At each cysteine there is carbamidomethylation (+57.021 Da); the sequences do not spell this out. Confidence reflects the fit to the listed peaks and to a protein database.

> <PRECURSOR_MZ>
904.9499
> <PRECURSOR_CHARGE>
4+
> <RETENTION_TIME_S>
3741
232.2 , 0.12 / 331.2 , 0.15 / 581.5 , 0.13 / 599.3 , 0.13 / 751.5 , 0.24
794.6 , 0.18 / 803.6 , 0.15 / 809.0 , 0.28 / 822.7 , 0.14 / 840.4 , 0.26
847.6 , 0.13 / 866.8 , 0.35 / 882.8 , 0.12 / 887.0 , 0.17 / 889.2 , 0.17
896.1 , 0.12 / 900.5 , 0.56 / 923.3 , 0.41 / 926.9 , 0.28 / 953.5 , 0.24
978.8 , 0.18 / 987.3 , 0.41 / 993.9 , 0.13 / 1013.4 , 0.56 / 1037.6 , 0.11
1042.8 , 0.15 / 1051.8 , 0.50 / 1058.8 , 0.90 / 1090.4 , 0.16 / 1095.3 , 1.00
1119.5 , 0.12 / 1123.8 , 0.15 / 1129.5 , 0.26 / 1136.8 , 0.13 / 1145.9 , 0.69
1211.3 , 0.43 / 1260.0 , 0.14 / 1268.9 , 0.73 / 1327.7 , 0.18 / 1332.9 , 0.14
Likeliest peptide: ACVIHGSDLKDMTSEQLDDILRFHTEIVFAR, 99%
Chemical formula: C157H250N44O50S2
Intensity explained: 80%
Backbone bonds with an ion: 17 of 30
Taxon: Pogona vitticeps
Observed mass: 3615.770 Da
Stretches of unproven order: A1-C2, I4-H5, G6-D8, I20-R22, H24-R31
Peaks accounted for:
1119.5: y(9)
751.5: y(12)^2+
809.0: y(13)^2+
866.8: y(14)^2+
923.3: y(15)^2+
987.3: y(16)^2+
1051.8: y(17)^2+
1095.3: y(18)^2+
1145.9: y(19)^2+
1211.3: y(20)^2+
1268.9: y(21)^2+
1332.9: y(22)^2+
889.2: y(22)^3+
926.9: y(23)^3+
1129.5: y(29)^3+
232.2: b(2)
331.2: b(3)
581.5: b(5)
840.4: b(8)
953.5: b(9)
1327.7: b(12)
887.0: b(16)^2+
882.8: b(23)^3+
1136.8: y(19)-H2O^2+
1042.8: b(27)^3+ or y(17)-H2O^2+
1058.8: b(19)^2+ or y(27)^3+
900.5: parent-H2O^4+

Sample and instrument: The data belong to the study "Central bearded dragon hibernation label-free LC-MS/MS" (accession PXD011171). Organism of origin: Pogona vitticeps. The protease used was trypsin. The instrument used was Orbitrap Fusion Lumos. Fragment m/z values are accurate only to about 0.5.